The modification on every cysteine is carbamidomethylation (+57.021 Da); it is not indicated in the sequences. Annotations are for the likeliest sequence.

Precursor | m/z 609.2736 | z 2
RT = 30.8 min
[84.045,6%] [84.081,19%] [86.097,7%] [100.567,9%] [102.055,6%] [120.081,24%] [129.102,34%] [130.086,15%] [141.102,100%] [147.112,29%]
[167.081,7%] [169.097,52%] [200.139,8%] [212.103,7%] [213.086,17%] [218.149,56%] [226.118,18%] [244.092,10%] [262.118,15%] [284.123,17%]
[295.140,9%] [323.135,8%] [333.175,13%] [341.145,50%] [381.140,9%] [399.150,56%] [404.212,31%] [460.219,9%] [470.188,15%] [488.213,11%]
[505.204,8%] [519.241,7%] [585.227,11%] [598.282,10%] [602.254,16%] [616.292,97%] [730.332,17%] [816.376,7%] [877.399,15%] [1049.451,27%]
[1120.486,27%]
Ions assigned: 141.102 [a2], 616.292 [y6], 399.150 [int. PDAD], 218.149 [y2], 169.097 [b2], 341.145 [b4], 129.102 [y1-18], 404.212 [y4], 147.112 [y1], 1049.451 [y10], 1120.486 [y11], 120.081 [imm(F)], 84.081 [imm(K-17)], 226.118 [b3], 730.332 [y7], 213.086 [int. PD], 284.123 [int. PDA], 602.254 [b6], 877.399 [y8], 262.118 [int. FN], 470.188 [int. PDADA], 130.086 [y1-17], 333.175 [y3], 488.213 [b5], 585.227 [b6-17], 598.282 [y6-18], 244.092 [int. AGD], 460.219 [a5], 200.139 [y2-18], 323.135 [b4-18], 519.241 [y5], 212.103 [int. NP]
Plausible peptides:
1. PAGDFNPDADAK: almost certain, 99%
Mods: none | Calculated mass: 1216.5360 Da | Precursor error: -2.8 ppm | Backbone bonds with an ion: 11 of 11 | Neutral mass: 1216.533 Da | Order not fixed by the main ion series: none

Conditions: The sample material stems from Bos taurus. The sample: strain: TBL20 (BL20 infected with Theileria annulata Hissar); material: extracellular vesicles from culture supernatant; treatment: Theileria annulata infection; time: 12 hours conditioning; medium: RPMI with 20% EV-depleted fetal calf serum; extract: ultracentrifugation EV pellet, tryptic digest. Proteolysis: trypsin. Tandem mass spectra were obtained on Q Exactive.